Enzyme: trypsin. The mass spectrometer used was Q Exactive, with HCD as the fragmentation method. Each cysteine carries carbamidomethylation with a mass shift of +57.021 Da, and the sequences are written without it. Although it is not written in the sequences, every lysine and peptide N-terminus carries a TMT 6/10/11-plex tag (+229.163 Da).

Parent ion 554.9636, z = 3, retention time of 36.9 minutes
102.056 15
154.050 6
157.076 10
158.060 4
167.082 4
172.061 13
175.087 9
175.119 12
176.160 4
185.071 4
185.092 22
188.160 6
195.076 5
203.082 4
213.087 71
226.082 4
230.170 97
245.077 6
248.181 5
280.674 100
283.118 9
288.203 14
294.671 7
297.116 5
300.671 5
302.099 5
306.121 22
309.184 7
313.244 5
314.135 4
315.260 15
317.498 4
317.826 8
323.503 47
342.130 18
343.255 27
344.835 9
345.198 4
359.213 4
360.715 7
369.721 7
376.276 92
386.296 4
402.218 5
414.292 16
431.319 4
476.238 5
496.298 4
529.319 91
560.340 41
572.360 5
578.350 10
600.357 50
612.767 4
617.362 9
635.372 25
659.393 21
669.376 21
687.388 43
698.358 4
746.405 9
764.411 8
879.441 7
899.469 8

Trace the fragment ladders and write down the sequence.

Precursor: m/z 554.9636; charge: 3+; neutral mass: 1661.869 Da.

y ions in order from the C-terminus, measured from water plus a proton (19.018):
y1 376.276: +357.258 = K(+229.16)
y(n) 578.350: +202.074 = possibly A + M, or D + S
y(n) 635.372: +57.022 = G
y(n) 764.411: +129.039 = E
y(n) 879.441: +115.030 = D
Step from the last y ion to MH+: 783.44 = a gap of unknown composition

Reading the b ions from the N-terminus, with a proton (1.007) as the start:
b1 343.255: +342.248 = L/I with the terminal +229.16
b2 414.292: +71.037 = A
b3 529.319: +115.027 = D
b4 600.357: +71.038 = A
b5 687.388: +87.031 = S
b7 899.469: +212.081 = possibly D + P

The complement of y 879.441 lies 97.05 from b 687.388: P

Partial sequence: LADASPDEG[202.074 Da]K. L = Leu or Ile.

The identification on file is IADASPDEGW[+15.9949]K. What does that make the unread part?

The gap of 202.074 is W[+15.9949], calculated 202.074.
The whole peptide comes to 1661.867 Da, against 1661.869 measured.

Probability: 0.90
Marked peaks: 102.056 = imm. E; 230.170 = intact tag; 302.099 = internal DEG; 315.260 = a1; 342.130 = internal PDE; 343.255 = b1; 376.276 = y1; 386.296 = a2; 414.292 = b2; 529.319 = b3; 560.340 = y2-H2O; 572.360 = a4; 578.350 = y2; 600.357 = b4; 617.362 = y3-H2O; 635.372 = y3; 659.393 = a5; 669.376 = b5-H2O; 687.388 = b5; 746.405 = y4-H2O; 764.411 = y4; 879.441 = y5; 899.469 = b7